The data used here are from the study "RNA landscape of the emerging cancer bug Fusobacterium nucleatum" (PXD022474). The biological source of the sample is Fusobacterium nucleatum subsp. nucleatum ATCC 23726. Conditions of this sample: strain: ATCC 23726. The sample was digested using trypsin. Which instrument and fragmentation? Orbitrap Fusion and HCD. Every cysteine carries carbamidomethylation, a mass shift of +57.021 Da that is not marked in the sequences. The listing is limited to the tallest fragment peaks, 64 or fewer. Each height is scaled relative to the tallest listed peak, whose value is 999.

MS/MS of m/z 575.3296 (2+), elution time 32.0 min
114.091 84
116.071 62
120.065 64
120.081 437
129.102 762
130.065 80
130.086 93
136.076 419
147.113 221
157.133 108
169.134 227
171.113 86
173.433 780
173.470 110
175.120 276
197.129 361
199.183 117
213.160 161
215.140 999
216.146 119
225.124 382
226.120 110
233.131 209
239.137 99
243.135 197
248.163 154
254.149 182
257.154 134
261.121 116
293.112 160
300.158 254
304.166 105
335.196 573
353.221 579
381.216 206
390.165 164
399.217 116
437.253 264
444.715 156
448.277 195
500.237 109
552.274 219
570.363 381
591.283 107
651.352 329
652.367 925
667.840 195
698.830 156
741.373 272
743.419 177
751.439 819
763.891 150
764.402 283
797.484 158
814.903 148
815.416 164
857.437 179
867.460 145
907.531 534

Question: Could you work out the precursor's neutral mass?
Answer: By the relation M = (m/z − 1.00728) × 2, M is 1148.645 Da.

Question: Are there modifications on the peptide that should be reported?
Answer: No, none to report.

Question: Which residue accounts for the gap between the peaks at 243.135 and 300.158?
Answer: They sit 57.023 apart, and that matches glycine (G) (residue mass 57.021).

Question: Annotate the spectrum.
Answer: y1 +K (147.113), y2 +T (248.163), y3 +S (335.196), y4 +I (448.277), y6 +GF (652.367), y7 +V (751.439), y9 +GV (907.531), b2 +EL (243.135), b3 +G (300.158), b4 +V (399.217), y1-H2O (129.102), y1-NH3 (130.086), b2-H2O (225.124), b4-H2O (381.216), a2 (215.140), internal-VGF (304.166), imm. F (120.081)

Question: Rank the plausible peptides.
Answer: ELGVVGFISTK (0.99)

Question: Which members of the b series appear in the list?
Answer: b2, b3 and b4.